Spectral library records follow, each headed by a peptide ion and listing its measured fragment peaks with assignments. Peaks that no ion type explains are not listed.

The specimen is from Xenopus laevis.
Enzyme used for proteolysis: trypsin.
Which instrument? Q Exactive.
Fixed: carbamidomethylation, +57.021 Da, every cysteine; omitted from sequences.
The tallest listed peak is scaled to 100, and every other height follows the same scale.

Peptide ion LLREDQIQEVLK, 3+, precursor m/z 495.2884
129.102   100% [y1-H2O]
755.399   61% [b6]
147.112   57% [y1]
627.342   48% [b5]
260.196   43% [y2]
130.086   41% [y1-NH3]
199.180   35% [a2]
514.261   33% [internal LRED]
359.265   27% [y3]
357.176   16% [internal DQI]
599.339   16% [y5-NH3]
488.305   16% [y4]
616.364   15% [y5]
401.174   15% [internal RED]
258.107   13% [internal QE]
240.098   11% [internal QE-H2O]
227.174   8% [b2]
Estimated confidence: confident

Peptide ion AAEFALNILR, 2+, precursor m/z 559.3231
86.097   100% [imm. L/I]
143.082   57% [b2]
115.087   52% [a2]
120.081   42% [imm. F]
102.055   26% [imm. E]
175.119   24% [y1]
628.414   18% [y5]
84.045   16% [imm. E-H2O]
515.327   14% [y4]
288.203   11% [y2]
699.447   11% [y6]
272.124   11% [b3]
401.284   4% [y3]
201.087   4% [internal AE]
87.056   3% [imm. N]
Estimated confidence: confident